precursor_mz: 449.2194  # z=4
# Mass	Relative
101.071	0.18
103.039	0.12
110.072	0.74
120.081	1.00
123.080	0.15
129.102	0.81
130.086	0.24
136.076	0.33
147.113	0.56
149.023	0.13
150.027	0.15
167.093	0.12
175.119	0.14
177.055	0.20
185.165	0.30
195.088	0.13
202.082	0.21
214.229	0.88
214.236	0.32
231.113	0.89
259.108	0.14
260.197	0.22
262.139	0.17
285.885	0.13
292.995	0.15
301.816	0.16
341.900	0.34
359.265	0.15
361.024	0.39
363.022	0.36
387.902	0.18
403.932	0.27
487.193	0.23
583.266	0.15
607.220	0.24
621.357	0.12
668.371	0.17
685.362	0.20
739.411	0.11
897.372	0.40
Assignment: QFNDQLGHDAGDHVLK
Match confidence: 0.90
Not ruled out: none found
Modified residues: none
Molecular formula: C77H116N24O26
Calculated monoisotopic mass: 1792.8493 Da
Precursor mass error: -0.4 ppm
Share of listed intensity explained: 38%
Species: Synechocystis sp.
Measured neutral mass: 1792.848 Da
Stretches of unproven order: Q1-D9, G11-H13
Labelled peaks:
* 101.071 = a1
* 110.072 = imm H
* 120.081 = imm F
* 129.102 = y1-H2O
* 130.086 = y1-NH3
* 147.113 = y1
* 259.108 = b2-NH3
* 260.197 = y2
* 359.265 = y3
* 487.193 = b4-H2O
* 668.371 = y6
* 739.411 = y7

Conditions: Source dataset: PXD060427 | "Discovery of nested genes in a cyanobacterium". Biological source: Synechocystis sp. PCC 6803. The study combined ribosome profiling and deep proteomics to identify nested genes in the cyanobacterium Synechocystis sp. PCC 6803. FLAG-tagged proteins, including nested-gene products and their host-gene products, with sfGFP-FLAG as control, were expressed from a rhamnose-inducible plasmid and subjected to anti-FLAG co-immunoprecipitation in triplicate. Recorded for this sample: strain: PCC 6803 wild type; material: cells; genotype: wild type carrying rhamnose-inducible FLAG-tagged protein plasmid; medium: CD medium, high-density cultivation; time: 24 h after rhamnose induction; extract: anti-FLAG co-immunoprecipitation eluate. For digestion, trypsin was used. The mass spectrometer was Q Exactive HF. Peaks come from MaxQuant's processed lists, in which most multiply charged fragments are given as 1+.